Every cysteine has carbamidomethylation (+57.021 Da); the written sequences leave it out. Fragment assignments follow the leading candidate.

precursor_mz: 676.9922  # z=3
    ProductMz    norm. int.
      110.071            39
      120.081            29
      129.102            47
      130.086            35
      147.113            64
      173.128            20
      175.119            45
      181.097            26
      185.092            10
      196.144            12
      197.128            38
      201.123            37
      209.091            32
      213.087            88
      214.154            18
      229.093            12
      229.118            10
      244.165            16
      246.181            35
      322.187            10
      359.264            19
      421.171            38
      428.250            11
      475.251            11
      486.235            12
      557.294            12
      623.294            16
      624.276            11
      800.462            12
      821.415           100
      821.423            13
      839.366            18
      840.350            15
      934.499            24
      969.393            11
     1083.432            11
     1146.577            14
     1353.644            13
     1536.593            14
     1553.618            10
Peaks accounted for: {"y1 +K": 147.113, "y2 +V": 246.181, "y3 +I": 359.264, "y7": 800.462, "y1-18": 129.102, "y1-17": 130.086, "b4-18": 486.235, "b5-18": 623.294, "b5-17": 624.276, "b7-18": 839.366, "b7-17": 840.350, "b8-17": 969.393, "b9-17": 1083.432, "b13-18": 1553.618, "a2": 214.154, "Imm-H": 110.071, "Imm-F": 120.081}
Assignment: QLDFHTDENENNNVIVK
Confidence: probable
Error: -0.0 ppm
Bond coverage: 4 of 16

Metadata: Species listed for the study: Spodoptera frugiperda and Trichoplusia ni. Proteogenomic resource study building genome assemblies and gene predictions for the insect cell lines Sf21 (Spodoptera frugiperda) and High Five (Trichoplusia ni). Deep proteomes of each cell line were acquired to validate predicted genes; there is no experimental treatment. Digestion: trypsin. Multiply charged fragments may be listed at their singly charged m/z, since the data were charge-deconvoluted.